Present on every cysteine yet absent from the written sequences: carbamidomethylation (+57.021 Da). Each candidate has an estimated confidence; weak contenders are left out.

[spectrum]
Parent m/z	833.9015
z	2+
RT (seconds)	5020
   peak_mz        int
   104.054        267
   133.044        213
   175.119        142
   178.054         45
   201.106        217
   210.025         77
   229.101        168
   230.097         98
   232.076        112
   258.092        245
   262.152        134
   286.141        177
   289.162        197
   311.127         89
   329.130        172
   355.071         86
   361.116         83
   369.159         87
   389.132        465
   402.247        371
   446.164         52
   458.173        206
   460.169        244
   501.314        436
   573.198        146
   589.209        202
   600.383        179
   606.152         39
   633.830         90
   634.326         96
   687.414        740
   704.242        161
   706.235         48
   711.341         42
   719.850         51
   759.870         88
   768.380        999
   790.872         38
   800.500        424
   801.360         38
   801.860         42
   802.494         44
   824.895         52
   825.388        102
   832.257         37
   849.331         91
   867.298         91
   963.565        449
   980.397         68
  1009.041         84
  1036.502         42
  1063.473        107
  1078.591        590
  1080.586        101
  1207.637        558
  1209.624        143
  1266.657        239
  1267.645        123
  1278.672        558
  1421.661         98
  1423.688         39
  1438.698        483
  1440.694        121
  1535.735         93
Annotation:
1207.637	y11
1278.672	y12
389.132	b4
460.169	b5
501.314	y4-H2O
824.895	precursor-H2O²⁺
825.388	precursor-NH3²⁺
Ranking:
1) EGSDATGDGTKEKPFK (0.60)
Observed mass: 1665.788 Da

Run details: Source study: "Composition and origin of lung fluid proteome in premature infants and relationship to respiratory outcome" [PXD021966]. Species of origin: Homo sapiens. Protein digestion was performed with trypsin. The measurements used Q Exactive as the mass spectrometer and HCD for fragmentation.